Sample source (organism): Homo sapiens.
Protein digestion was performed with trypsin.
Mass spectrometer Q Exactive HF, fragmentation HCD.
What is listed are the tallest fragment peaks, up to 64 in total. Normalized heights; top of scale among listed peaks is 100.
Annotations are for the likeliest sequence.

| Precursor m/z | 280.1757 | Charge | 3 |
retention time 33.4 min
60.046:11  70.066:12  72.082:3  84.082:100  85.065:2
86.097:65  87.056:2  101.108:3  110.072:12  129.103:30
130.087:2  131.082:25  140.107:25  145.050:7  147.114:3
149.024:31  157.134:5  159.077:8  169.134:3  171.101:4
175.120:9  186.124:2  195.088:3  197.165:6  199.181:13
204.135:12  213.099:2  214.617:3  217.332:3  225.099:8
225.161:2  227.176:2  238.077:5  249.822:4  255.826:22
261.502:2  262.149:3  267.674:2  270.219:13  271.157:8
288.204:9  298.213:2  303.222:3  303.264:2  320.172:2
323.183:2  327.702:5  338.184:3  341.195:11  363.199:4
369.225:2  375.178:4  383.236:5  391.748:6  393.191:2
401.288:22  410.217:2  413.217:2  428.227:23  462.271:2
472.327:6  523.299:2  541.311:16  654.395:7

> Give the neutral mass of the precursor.
Result 837.505 Da; calc: (m/z − 1.00728) × 3.

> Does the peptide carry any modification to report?
No modifications to list.

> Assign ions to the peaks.
84.082 (immonium K-17); 86.097 (immonium L/I); 129.103 (y1-18); 428.227 (y4); 541.311 (y5); 270.219 (a3); 110.072 (immonium H); 204.135 (y2); 60.046 (immonium S); 341.195 (y3); 271.157 (y5^2+); 654.395 (y6); 157.134 (a2); 327.702 (y6^2+); 171.101 (y3^2+); 338.184 (int. ISH); 101.108 (immonium K); 147.114 (y1); 214.617 (y4^2+); 523.299 (y5-18); 298.213 (b3); 410.217 (y4-18); 186.124 (y2-18); 130.087 (y1-17); 320.172 (int. ISH-18); 323.183 (y3-18)

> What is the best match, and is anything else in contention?
IAIISHGK
How sure: 0.99